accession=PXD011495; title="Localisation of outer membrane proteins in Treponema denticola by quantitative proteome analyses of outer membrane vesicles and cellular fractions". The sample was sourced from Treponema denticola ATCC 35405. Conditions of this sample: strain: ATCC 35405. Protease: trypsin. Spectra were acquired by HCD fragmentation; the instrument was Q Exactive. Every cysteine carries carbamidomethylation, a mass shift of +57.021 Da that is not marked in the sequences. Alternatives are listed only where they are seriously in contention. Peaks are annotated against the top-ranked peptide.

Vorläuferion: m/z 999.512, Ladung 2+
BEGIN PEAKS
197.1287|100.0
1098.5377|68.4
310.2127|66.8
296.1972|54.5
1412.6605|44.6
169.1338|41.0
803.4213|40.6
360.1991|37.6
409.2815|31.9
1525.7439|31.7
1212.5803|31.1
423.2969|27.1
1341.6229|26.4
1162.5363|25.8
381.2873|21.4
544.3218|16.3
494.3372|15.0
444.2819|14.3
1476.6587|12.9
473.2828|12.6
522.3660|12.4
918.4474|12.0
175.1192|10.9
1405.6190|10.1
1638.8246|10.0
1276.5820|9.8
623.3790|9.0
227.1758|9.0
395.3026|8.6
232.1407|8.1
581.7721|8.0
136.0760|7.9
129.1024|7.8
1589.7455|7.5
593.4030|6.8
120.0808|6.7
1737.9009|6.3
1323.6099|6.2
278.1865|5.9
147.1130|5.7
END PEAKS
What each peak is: y1 +R at 175.1192, y2 +G at 232.1407, y4 +GA at 360.1991, y5 +I at 473.2828, y6 +A at 544.3218, y8 +CV at 803.4213, y9 +D at 918.4474, y11 +PM[Oxidation] at 1162.5363, y11 2+ at 581.7721, y12 +N at 1276.5820, y13 +E at 1405.6190, y14 +A at 1476.6587, y15 +L at 1589.7455, b2 +VP at 197.1287, b3 +V at 296.1972, b4 +I at 409.2815, b5 +L at 522.3660, b6 +A at 593.4030, b14 at 1525.7439, b15 +I at 1638.8246, y11-CH4SO at 1098.5377, y12-CH4SO at 1212.5803, y13-CH4SO at 1341.6229, y14-CH4SO at 1412.6605, y17-CH4SO at 1737.9009, b3-H2O at 278.1865, a2 at 169.1338, a4 at 381.2873, int IL at 227.1758, int PVI at 310.2127, int PVIL at 423.2969, int PVILA at 494.3372, int PVILAE at 623.3790
Shortlist:
1. VPVILAENPM[Oxidation]DCVAIGAGR	0.99
PTMs: oxidation on M10; Formula: C85H144N24O27S2; Cleavages seen: 14 of 18; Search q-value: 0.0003; From protein: Cell shape-determining protein MreB (mreB, Q73N07); Position in protein: 306-324; Protein's organism: Treponema denticola